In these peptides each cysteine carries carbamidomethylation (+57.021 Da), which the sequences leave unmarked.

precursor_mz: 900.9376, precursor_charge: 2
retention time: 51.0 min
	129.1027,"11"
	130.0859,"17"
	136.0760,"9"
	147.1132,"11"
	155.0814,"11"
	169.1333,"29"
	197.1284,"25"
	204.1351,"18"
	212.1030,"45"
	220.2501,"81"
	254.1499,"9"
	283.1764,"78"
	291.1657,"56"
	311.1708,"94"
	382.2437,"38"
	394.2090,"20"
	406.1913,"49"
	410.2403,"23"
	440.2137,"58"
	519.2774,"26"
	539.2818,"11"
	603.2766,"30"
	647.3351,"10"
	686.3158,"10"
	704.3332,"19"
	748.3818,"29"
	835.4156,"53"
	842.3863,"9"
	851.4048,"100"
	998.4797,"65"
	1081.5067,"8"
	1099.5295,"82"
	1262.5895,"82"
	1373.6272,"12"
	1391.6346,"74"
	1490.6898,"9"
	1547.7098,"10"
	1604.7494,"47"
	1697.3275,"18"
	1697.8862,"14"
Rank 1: VPGGVEYTYSTQLDSGK
Certainty: 0.99
Chemical formula: C79H121N19O29
Calculated mass: 1799.8578 Da
Precursor error: +1.6 ppm
Explained intensity: 88%
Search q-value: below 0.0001
Peaks accounted for: 129.1027 -> y1-18; 130.0859 -> y1-17; 136.0760 -> imm. Y; 147.1132 -> y1; 155.0814 -> internal PG; 169.1333 -> a2; 197.1284 -> b2; 204.1351 -> y2; 212.1030 -> internal PGG; 254.1499 -> b3; 283.1764 -> a4; 291.1657 -> y3; 311.1708 -> b4; 382.2437 -> a5; 406.1913 -> y4; 410.2403 -> b5; 440.2137 -> internal PGGVE; 519.2774 -> y5; 539.2818 -> b6; 603.2766 -> internal PGGVEY; 647.3351 -> y6; 748.3818 -> y7; 835.4156 -> y8; 851.4048 -> y16^2; 998.4797 -> y9; 1081.5067 -> y10-18; 1099.5295 -> y10; 1262.5895 -> y11; 1373.6272 -> y12-18; 1391.6346 -> y12; 1490.6898 -> y13; 1547.7098 -> y14; 1604.7494 -> y15

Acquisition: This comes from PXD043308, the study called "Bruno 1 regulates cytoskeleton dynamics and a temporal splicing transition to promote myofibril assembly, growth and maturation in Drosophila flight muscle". Organism of origin: Drosophila melanogaster. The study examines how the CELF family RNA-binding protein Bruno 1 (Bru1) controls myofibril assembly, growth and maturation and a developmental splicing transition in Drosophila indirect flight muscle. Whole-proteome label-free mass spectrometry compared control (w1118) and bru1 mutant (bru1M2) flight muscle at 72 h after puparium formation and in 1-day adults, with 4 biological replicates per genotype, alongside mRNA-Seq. The sample: material: flight muscle. Peptides were produced with trypsin as the protease. MS/MS on Q Exactive HF, fragmentation by HCD.